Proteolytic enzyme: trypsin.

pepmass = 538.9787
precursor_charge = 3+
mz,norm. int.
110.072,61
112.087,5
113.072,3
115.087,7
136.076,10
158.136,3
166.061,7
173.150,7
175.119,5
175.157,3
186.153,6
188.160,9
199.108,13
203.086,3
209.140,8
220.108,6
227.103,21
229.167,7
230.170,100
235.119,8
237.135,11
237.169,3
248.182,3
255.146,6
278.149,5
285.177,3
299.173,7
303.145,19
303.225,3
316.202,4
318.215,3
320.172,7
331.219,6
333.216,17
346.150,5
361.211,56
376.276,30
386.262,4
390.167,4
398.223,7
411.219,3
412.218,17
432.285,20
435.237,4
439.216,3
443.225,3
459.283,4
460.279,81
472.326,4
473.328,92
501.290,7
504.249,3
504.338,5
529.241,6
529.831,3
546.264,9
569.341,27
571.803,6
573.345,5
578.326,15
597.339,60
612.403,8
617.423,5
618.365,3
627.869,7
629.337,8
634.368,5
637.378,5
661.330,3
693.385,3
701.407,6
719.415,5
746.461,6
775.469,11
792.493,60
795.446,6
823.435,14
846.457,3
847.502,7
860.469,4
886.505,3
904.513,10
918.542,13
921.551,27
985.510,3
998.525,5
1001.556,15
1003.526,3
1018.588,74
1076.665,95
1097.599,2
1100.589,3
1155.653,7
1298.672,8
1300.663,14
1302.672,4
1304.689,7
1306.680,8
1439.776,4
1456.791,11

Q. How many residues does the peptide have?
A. Number of residues: 9.

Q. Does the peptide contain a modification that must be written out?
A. Yes (a TMT 6/10/11-plex tag on the N-terminus and a TMT 6/10/11-plex tag on K9).

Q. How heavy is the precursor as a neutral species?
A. 1613.914 Da, the result of (m/z minus 1.00728) times 3.

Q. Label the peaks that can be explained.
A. 110.072: H immonium; 112.087: R-NH3 immonium; 136.076: Y immonium; 199.108: internal-PE-CO; 209.140: internal-VH-CO; 227.103: internal-PE; 230.170: cleaved tag; 235.119: internal-HP; 237.135: internal-VH; 237.169: y2 2+; 299.173: b3 2+; 320.172: internal-YR; 333.216: a1; 361.211: b1; 376.276: y1; 390.167: internal-PEY; 412.218: b5 2+; 432.285: a2; 460.279: b2; 473.328: y2; 501.290: y6-NH3 2+; 546.264: internal-PEYR; 569.341: a3; 571.803: b7 2+; 578.326: y7 2+; 597.339: b3; 612.403: y3-NH3; 775.469: y4-NH3; 792.493: y4; 823.435: b5; 904.513: y5-NH3; 1001.556: y6-NH3; 1018.588: y6; 1155.653: y7

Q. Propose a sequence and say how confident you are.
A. (tmt)-MVHPEYRPK(tmt) (0.99)

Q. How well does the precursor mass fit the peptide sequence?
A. m/z calculated: 538.9779. Resulting error: +1.6 ppm.

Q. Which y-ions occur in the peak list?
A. y1, y2, y4, y6 and y7.

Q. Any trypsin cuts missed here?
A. None.